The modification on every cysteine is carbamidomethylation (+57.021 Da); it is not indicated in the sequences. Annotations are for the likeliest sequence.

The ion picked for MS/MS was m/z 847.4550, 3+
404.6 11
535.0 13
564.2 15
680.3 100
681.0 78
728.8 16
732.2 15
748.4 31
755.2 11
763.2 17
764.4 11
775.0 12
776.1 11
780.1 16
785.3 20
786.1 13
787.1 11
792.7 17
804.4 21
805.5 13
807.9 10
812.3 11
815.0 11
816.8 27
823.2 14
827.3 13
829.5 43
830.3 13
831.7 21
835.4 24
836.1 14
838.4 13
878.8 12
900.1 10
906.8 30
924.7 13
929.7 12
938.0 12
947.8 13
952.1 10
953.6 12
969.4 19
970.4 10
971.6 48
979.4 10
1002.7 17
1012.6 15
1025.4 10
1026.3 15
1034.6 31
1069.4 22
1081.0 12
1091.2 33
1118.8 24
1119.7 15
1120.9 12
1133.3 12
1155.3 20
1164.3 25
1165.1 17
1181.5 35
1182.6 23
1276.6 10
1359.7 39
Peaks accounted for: {"929.7": "y8", "1359.7": "y12", "680.3": "y12++", "878.8": "y16++", "906.8": "y17++ +G", "971.6": "y18++ +E", "1081.0": "y20++ +AF", "1165.1": "y22++ +PA", "1181.5": "b12", "1012.6": "b19++", "1069.4": "b20++ +L", "1118.8": "b21++ +V", "785.3": "b8 or y14++", "1182.6": "b12 isotope"}
Best candidate: VLPAAFEGGEPLPEGM[+15.9949]LWLLVTGK, probability 90%
Molecular formula: C119H186N26O33S
Calculated mass: 2539.3396 Da
Matched intensity: 32%
Backbone bonds with an ion: 10 of 23
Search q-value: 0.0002
Source protein: Citrate synthase (KP509_34G074100, A0A8T2QLN8)
Residues: 106-129
Taxon: Ceratopteris richardii
Residues the ladder does not order: V1-L2, P3-A4, A5-F6, G9-L12, P13-M16, L17-L19, T22-K24

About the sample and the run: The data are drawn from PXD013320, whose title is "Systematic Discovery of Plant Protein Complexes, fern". Organism of origin: Ceratopteris richardii. Experimental condition: run type: fraction series; material: frond extract; extract: native extract, size exclusion chromatography. The digestion used trypsin. What were the spectra measured on? Orbitrap Fusion. Fragment m/z values are accurate only to about 0.5.